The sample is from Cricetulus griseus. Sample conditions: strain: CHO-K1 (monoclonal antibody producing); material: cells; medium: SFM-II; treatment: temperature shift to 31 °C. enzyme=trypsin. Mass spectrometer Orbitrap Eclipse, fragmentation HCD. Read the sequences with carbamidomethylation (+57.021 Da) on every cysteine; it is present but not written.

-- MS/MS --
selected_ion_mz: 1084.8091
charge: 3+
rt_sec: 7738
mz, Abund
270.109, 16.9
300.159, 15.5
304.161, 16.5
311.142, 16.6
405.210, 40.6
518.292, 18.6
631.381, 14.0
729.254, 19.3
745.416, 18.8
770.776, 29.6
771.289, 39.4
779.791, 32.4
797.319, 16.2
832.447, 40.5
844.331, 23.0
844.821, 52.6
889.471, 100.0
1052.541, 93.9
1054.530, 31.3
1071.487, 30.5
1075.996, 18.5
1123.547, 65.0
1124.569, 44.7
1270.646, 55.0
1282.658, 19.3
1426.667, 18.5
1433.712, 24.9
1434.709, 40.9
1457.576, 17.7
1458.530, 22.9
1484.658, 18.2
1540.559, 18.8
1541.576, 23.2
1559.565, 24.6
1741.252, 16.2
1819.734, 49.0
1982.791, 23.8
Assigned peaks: none
Best hit: not identified
Observed mass: 3251.405 Da